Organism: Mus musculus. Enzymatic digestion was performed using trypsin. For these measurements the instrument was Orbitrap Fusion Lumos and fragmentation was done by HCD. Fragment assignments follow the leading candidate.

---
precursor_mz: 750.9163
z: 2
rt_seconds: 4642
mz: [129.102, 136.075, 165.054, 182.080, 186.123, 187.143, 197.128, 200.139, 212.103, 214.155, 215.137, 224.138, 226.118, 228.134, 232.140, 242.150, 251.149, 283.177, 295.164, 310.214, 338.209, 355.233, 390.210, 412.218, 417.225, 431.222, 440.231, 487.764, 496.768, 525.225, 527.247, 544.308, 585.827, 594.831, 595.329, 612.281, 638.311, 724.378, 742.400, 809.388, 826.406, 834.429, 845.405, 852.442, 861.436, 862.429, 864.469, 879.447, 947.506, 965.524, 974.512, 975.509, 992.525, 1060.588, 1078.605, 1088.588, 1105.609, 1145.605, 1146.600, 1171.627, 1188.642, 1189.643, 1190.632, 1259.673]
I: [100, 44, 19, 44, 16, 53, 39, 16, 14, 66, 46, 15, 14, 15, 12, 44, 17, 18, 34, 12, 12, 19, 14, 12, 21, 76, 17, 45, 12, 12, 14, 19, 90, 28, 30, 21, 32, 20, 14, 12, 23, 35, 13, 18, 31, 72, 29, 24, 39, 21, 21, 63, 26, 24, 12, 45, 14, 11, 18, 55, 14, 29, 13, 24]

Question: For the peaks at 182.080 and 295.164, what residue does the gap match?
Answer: The separation is 113.084, consistent with leucine or isoleucine (L/I) at residue mass 113.084.

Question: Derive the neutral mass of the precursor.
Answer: M = (m/z − 1.00728) × 2 = 1499.818 Da.

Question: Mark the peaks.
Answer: 182.080 y1 +Y; 295.164 y2 +L; 1146.600 y9; 1259.673 y10 +L; 242.150 b2 +QL; 355.233 b3 +L; 742.400 b6 +NC[Carbamidomethyl]L; 879.447 b7 +H; 440.231 b7++; 992.525 b8 +I; 496.768 b8++; 1105.609 b9 +I; 224.138 b2-H2O; 338.209 b3-NH3; 612.281 b5-NH3; 724.378 b6-H2O; 861.436 b7-H2O; 862.429 b7-NH3; 431.222 b7-H2O++; 974.512 b8-H2O; 975.509 b8-NH3; 487.764 b8-H2O++; 1088.588 b9-NH3; 544.308 b9-H2O++; 1188.642 b10-H2O; 1189.643 b10-NH3; 594.831 b10-H2O++; 595.329 b10-NH3++; 214.155 a2; 187.143 internal IT-CO; 197.128 internal IT-H2O; 200.139 internal LN-CO; 215.137 internal IT; 228.134 internal LN; 251.149 internal LH; 525.225 internal NC[Carbamidomethyl]LH; 136.075 imm Y

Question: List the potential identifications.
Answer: QLLNC[Carbamidomethyl]LHIITLY
Confidence: 99%

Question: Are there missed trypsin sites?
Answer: No.